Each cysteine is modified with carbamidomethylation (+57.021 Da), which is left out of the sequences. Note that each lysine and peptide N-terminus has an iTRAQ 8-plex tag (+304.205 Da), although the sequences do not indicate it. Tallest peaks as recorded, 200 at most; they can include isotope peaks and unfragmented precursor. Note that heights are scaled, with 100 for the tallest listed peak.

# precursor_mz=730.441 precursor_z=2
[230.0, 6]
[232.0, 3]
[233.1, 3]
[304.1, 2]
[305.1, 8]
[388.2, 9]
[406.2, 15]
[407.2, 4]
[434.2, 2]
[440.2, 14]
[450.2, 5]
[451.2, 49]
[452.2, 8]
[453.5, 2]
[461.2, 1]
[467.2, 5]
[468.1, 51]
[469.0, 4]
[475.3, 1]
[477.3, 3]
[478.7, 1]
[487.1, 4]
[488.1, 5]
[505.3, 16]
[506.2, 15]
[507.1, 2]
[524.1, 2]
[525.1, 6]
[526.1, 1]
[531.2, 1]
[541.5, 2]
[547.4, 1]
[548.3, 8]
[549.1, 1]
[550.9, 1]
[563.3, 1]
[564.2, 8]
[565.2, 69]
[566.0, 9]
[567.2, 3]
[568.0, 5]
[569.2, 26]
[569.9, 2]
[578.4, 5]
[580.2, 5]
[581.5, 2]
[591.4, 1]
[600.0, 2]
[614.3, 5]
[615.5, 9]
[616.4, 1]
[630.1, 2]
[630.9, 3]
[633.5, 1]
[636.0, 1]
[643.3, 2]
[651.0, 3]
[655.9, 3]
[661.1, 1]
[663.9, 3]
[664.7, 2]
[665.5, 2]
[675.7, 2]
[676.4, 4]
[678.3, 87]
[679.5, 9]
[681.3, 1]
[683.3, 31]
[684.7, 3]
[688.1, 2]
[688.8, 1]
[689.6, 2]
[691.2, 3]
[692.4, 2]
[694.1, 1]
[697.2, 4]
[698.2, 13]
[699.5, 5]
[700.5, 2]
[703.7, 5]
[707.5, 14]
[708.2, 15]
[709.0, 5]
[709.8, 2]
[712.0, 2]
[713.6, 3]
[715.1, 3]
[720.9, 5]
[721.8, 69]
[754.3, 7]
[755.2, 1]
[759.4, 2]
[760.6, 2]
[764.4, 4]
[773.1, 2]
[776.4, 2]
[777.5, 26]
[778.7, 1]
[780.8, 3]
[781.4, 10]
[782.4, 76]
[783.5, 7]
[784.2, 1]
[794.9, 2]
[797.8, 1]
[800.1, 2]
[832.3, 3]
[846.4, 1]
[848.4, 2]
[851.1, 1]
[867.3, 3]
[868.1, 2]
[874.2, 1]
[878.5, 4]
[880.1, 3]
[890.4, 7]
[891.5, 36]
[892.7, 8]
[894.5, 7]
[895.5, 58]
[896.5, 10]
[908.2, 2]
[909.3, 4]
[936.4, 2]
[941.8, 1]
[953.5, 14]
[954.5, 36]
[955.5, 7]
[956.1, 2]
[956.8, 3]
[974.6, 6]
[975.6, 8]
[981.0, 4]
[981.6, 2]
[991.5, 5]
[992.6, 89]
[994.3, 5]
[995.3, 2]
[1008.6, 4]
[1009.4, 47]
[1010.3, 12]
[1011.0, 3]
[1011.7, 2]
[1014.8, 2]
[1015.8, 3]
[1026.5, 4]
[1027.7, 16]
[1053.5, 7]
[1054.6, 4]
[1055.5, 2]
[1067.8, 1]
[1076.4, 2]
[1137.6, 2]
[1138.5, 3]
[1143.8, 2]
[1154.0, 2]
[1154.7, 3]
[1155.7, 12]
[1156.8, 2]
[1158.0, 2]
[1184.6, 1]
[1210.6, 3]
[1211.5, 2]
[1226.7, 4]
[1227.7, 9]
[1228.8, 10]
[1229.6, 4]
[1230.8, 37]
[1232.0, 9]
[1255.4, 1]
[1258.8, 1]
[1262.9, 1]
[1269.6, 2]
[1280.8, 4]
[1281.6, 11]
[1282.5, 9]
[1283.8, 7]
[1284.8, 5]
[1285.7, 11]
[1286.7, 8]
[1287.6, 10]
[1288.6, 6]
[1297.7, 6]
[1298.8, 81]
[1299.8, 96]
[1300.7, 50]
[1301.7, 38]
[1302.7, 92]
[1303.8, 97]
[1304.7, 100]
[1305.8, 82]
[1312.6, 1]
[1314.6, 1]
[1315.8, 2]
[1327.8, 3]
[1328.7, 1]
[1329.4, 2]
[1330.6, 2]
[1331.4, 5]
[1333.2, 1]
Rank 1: YTNVLNK
Chance of being right: 99%
Chemical formula: C52[13C]14H110N16[15N]2O18
Calculated mass: 1458.8656 Da
Explained intensity: 37%
Bonds covered: 6 of 6
Protein: V-type proton ATPase catalytic subunit A (VMA1, P17255)
Species: Saccharomyces cerevisiae
Order not fixed by the main ion series: none
Marked peaks:
a1	440.2
y1	451.2
y1 isotope	452.2
b1	468.1
b1 isotope	469.0
y2-NH3	548.3
y2	565.2
b2	569.2
y3	678.3
y3 isotope	679.5
b3	683.3
precursor-H2O++	721.8
b4-H2O	764.4
y4	777.5
b4	782.4
b4 isotope	783.5
b5-NH3	878.5
y5	891.5
y5 isotope	892.7
b5	895.5
b5 isotope	896.5
b6-H2O	991.5
y6	992.6
b6	1009.4
b6 isotope	1010.3

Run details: Origin (species): Saccharomyces cerevisiae. The protein sample was treated with trypsin for digestion. Fragmentation was done with CID. Fragments were measured at unit resolution, so match them within 0.5 m/z.